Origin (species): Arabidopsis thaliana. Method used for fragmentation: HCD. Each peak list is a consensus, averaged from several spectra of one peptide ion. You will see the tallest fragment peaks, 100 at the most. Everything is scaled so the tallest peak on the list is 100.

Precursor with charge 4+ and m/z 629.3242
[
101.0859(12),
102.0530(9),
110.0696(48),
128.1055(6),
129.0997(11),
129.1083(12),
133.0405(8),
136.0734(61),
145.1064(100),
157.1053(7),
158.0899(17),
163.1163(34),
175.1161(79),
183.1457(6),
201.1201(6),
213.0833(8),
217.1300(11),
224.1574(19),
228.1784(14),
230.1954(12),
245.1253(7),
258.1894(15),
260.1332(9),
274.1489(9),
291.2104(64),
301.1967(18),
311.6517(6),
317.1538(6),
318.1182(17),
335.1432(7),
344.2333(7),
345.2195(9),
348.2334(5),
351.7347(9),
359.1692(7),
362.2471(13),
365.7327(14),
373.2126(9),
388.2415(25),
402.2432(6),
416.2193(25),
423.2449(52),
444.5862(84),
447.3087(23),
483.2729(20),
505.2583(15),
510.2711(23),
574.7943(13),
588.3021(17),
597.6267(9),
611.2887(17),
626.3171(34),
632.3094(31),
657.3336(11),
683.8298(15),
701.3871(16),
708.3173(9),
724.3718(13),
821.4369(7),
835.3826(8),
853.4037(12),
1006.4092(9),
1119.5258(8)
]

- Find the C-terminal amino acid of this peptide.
  Arginine [R].

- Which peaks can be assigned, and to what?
  102.0530,imm(E)
129.1083,imm(R)
133.0405,imm(C(cam))
136.0734,imm(Y)
145.1064,cleaved tag
157.1053,y1-H2O
158.0899,y1-NH3
175.1161,y1
230.1954,a1
258.1894,b1
318.1182,y2-NH3
335.1432,y2
365.7327,b4++
423.2449,b5++
505.2583,y7++
574.7943,b8++
588.3021,int AK(itraq4)ED
597.6267,b13+++
611.2887,y4
626.3171,y9++
632.3094,b9++
683.8298,y10++
724.3718,y5
835.3826,y13++
853.4037,y6

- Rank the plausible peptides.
  (itraq4)-IAK(itraq4)EDSTDDIERELYIC(cam)R
Assignment confidence: high, 99%

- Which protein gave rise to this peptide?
  Ferredoxin-dependent glutamate synthase 1, chloroplastic/mitochondrial (GLU1, Q9ZNZ7), residues 240 to 257.

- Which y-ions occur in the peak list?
  y1, y2, y4, y5, y6, y7, y9, y10 and y13.

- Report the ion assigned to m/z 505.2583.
  The identity of the m/z 505.2583 peak is y7++: the last 7 residues (RELYICR), charge 2+.

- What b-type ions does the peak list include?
  b1, b4, b5, b8, b9 and b13.